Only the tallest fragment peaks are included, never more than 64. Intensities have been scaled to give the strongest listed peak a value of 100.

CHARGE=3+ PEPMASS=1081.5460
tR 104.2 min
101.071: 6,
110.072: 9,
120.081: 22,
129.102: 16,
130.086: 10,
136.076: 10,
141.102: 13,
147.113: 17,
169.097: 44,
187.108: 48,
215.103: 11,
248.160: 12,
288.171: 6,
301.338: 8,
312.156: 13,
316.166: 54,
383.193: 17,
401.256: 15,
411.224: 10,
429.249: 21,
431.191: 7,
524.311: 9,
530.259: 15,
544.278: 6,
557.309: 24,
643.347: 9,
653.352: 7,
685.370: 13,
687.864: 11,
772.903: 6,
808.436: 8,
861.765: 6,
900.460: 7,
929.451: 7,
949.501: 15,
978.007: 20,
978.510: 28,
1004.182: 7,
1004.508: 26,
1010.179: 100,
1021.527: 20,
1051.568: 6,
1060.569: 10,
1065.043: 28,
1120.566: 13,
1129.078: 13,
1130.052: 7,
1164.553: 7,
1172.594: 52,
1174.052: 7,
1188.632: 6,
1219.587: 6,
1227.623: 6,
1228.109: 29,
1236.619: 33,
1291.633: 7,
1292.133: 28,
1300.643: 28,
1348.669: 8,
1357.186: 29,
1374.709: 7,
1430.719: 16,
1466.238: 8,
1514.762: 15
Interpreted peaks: 101.07 imm(Q); 110.07 imm(H); 120.08 imm(F); 129.10 y_1-H2O; 130.09 y_1-NH3; 136.08 imm(Y); 141.10 internal PA-CO; 147.11 y_1; 169.10 internal PA; 187.11 a_2; 215.10 b_2; 248.16 y_2; 312.16 b_3; 316.17 internal PAF; 383.19 b_4; 411.22 y_3; 429.25 internal PAFL; 431.19 internal QSQS; 524.31 y_4; 530.26 b_5; 557.31 internal PAFLQ; 643.35 b_6; 653.35 y_5; 685.37 internal PAFLQQ; 687.86 y_10 2+; 772.90 y_12 2+; 808.44 y_13 2+; 949.50 y_16 2+; 978.01 y_17 2+; 978.51 y_17 2+ isotope; 1010.18 y_27 3+; 1021.53 y_18 2+; 1051.57 y_8; 1065.04 y_19 2+; 1120.57 y_20-NH3 2+; 1129.08 y_20 2+; 1172.59 y_21 2+; 1188.63 y_9; 1227.62 y_22-H2O 2+; 1228.11 y_22-NH3 2+; 1236.62 y_22 2+; 1291.63 y_23-H2O 2+; 1292.13 y_23-NH3 2+; 1300.64 y_23 2+; 1348.67 y_24-NH3 2+; 1357.19 y_24 2+; 1374.71 y_10; 1430.72 y_25 2+; 1466.24 y_26 2+; 1514.76 y_27 2+
Putative IDs:
* DVPAFLQQSQSSGPGQAAVWHRLEELYTK, near certain, 99%
Theoretical neutral mass: 3241.6156 Da
Intensity explained: 88%
Protein: 26S proteasome non-ATPase regulatory subunit 13 (Psmd13, Q9WVJ2)
Species: Mus musculus
Neutral mass: 3241.616 Da

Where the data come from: The sample comes from Mus musculus. Experimental condition: strain: C57BL/10J; extract: SDS lysate, MED FASP LysC and trypsin digest. Digest: trypsin. Measured on Q Exactive HF (HCD).